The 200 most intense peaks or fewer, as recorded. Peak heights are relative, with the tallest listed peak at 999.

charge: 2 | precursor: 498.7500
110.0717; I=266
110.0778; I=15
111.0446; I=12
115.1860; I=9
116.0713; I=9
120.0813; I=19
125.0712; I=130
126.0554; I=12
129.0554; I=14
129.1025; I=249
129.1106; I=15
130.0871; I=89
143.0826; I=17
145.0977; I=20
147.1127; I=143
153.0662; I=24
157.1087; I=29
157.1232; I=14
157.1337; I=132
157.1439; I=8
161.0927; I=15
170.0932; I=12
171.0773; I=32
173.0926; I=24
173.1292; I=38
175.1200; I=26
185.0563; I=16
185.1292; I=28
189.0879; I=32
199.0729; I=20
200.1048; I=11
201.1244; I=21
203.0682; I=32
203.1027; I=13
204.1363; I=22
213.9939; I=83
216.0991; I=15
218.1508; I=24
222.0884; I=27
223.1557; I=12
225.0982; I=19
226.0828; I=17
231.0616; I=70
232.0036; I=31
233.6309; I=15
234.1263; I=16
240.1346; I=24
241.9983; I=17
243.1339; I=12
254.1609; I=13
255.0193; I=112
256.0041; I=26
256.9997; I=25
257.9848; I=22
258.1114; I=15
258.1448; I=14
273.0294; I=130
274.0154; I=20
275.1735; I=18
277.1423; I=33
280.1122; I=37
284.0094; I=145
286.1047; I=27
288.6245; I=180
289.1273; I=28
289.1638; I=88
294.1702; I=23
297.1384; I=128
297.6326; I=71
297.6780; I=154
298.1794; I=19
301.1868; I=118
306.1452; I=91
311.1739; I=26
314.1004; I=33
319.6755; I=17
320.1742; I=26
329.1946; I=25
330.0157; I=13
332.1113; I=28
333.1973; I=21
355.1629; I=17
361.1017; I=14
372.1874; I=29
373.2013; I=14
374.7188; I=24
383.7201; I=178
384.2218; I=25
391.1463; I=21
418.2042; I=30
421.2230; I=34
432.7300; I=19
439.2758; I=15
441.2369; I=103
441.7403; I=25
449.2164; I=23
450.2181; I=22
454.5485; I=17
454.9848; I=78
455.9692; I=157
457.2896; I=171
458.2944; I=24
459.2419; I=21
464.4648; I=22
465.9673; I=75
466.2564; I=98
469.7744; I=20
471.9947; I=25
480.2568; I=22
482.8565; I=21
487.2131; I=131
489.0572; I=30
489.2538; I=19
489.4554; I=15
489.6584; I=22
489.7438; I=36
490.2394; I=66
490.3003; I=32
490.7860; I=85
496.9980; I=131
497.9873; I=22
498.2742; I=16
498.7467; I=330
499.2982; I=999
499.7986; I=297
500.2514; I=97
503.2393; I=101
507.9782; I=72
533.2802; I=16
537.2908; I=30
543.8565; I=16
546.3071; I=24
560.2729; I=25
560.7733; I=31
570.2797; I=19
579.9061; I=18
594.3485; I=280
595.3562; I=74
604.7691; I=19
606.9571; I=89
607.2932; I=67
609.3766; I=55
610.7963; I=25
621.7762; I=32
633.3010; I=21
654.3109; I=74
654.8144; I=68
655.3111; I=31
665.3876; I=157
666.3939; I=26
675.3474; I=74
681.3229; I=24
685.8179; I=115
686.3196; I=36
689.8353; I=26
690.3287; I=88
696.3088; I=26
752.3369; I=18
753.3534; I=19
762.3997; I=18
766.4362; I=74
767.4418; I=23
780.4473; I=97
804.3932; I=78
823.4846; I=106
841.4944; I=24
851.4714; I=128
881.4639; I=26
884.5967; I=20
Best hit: DDTAHRPGK (fairly confident)
Intensity explained: 32%
From protein: NUAK family SNF1-like kinase 2 (NUAK2, Q9H093)
Protein positions: 393-401
Residues whose order the peaks leave open: none
Identified fragments: 498.7467: prec^2; 594.3485: y5; 110.0717: imm(H); 129.1025: y1-H2O; 383.7201: y7^2; 457.2896: y4; 665.3876: y6; 297.6780: y5^2; 147.1127: y1; 301.1868: y3; 441.2369: y8^2; 466.2564: int. TAHR; 130.0871: y1-NH3; 289.1638: y5-NH3^2; 766.4362: y7; 595.3562: y5 isotope; 231.0616: b2; 490.2394: prec-NH3^2; 489.7438: prec-H2O^2; 314.1004: b3-H2O; 203.0682: a2; 332.1113: b3; 881.4639: y8; 666.3939: y6 isotope; 696.3088: b6; 441.7403: y8^2 isotope; 384.2218: y7^2 isotope; 374.7188: y7-H2O^2; 458.2944: y4 isotope; 767.4418: y7 isotope; 204.1363: y2; 333.1973: y6^2; 298.1794: y5^2 isotope; 439.2758: y4-H2O

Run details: Sample: Homo sapiens. Which fragmentation method? HCD.